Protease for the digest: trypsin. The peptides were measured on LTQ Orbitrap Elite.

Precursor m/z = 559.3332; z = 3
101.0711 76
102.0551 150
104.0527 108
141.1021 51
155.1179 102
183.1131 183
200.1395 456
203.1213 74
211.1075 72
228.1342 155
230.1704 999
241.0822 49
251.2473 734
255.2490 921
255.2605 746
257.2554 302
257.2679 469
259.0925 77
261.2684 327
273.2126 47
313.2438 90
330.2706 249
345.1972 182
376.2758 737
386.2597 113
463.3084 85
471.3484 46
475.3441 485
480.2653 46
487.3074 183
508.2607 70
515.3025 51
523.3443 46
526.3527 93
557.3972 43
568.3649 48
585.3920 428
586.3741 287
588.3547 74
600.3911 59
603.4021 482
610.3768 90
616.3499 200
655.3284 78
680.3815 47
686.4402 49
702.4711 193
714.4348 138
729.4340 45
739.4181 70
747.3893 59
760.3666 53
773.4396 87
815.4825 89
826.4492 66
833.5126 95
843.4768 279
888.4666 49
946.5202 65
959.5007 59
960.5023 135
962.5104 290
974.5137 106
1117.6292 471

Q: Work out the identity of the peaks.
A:
101.0711 → immonium Q
102.0551 → immonium E
104.0527 → immonium M
200.1395 → a_2
211.1075 → b_2-NH3
228.1342 → b_2
230.1704 → whole tag
376.2758 → y_1
475.3441 → y_2
557.3972 → a_3
568.3649 → b_3-NH3
585.3920 → b_3
586.3741 → y_3-NH3
600.3911 → LK[TMT6plex]E internal
603.4021 → y_3
616.3499 → K[TMT6plex]EE internal
686.4402 → a_4
702.4711 → y_4
714.4348 → b_4
729.4340 → LK[TMT6plex]EE internal
747.3893 → K[TMT6plex]EEM internal
815.4825 → a_5
826.4492 → b_5-NH3
833.5126 → y_5
843.4768 → b_5
946.5202 → a_6
974.5137 → b_6

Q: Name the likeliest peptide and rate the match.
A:
1. NLK[TMT6plex]EEMVQVK[TMT6plex] (99%)

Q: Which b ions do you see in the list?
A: b2, b3, b4, b5 and b6.

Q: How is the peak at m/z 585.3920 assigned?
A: m/z 585.3920 is due to b_3, that is, the first 3 residues (NLK), charge 1+.